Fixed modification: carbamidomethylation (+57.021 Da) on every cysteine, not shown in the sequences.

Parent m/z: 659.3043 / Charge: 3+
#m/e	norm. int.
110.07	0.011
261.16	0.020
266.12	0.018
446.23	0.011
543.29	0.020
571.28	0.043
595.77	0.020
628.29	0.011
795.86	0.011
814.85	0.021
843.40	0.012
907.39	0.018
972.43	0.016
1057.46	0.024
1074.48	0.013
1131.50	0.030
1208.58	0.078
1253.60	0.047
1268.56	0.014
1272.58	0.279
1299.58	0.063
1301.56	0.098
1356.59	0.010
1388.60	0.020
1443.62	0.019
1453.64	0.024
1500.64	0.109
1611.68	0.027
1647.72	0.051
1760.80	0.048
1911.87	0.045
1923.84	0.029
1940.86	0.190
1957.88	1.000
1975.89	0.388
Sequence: QSLGHGQHGSGSGQS(fo)PSPSR
Conf.: very low
Competing matches: QSLGHGQHGSGSGQSPS(fo)PSR - very low; QSLGHGQHGSGSGQSPSPS(fo)R - very low
The fragments leave the site open.
Precursor neutral mass: 1974.891 Da
Explained peaks for the first candidate: 1975.89 precursor, 1301.56 b14-NH3, 1647.72 y17, 1760.80 y18, 1131.50 y12, 1057.46 y11-NH3, 1453.64 y15, 595.77 b13^2, 543.29 y5, 972.43 b10-NH3, 1268.56 y13, 1074.48 y11, 843.40 y8, 110.07 H immonium, 795.86 y16^2, 446.23 y4

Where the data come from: Organism of origin: Mus musculus. Experimental condition: material: CD4+ effector T cells; extract: Strep-Tactin affinity purification of PD-1 complexes. Digestion of the proteins employed trypsin. Which instrument? Orbitrap Fusion Lumos. Processing: isotope clusters collapsed and converted to charge 1; other peaks left as measured.